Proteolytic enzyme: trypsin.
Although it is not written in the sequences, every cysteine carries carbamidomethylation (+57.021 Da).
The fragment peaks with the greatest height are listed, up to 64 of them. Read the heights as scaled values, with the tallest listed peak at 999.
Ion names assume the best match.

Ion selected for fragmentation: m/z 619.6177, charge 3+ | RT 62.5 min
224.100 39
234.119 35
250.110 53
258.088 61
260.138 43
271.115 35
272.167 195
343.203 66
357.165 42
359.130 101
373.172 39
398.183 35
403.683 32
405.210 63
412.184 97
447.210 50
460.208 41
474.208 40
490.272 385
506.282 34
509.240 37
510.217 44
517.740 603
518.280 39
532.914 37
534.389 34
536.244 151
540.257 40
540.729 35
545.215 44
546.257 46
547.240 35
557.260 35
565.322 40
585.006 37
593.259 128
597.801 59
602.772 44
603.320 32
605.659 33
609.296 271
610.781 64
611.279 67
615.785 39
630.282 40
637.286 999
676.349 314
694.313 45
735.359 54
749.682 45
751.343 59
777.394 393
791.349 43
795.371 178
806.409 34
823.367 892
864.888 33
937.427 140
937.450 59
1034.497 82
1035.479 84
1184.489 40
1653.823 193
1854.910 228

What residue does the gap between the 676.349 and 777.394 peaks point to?
They sit 101.045 apart, and that matches threonine (T) (residue mass 101.048).

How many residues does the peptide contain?
The peptide has 14 residues.

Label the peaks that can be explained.
272.167: y_2 +PR; 343.203: y_3 +A; 490.272: y_4 +F; 676.349: y_5 +W; 777.394: y_6 +T; 937.427: y_7 +C; 1034.497: y_8 +P; 517.740: y_8^2; 610.781: y_9^2 +W; 373.172: b_3 +RTD; 536.244: b_4 +Y; 637.286: b_5 +T; 823.367: b_6 +W; 412.184: b_6^2; 540.729: b_8^2 +PC; 460.208: y_7-H2O^2; 791.349: y_12-H2O^2; 609.296: a_5; 795.371: a_6; 258.088: internal-PC; 545.215: internal-TWPC; 611.279: y_9^2 isotope

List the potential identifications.
RTDYTWPCTWFAPR (prob. 99%)

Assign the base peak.
m/z 637.286 corresponds to b_5, i.e. the first 5 residues (RTDYT), charge 1+.

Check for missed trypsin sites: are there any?
The enzyme failed to cut after R1, giving a count of 1.

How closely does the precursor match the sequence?
Error -8.2 ppm vs. calculated m/z 619.6228.

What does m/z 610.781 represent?
The signal at m/z 610.781 is annotated y_9^2: the last 9 residues (WPCTWFAPR), charge 2+.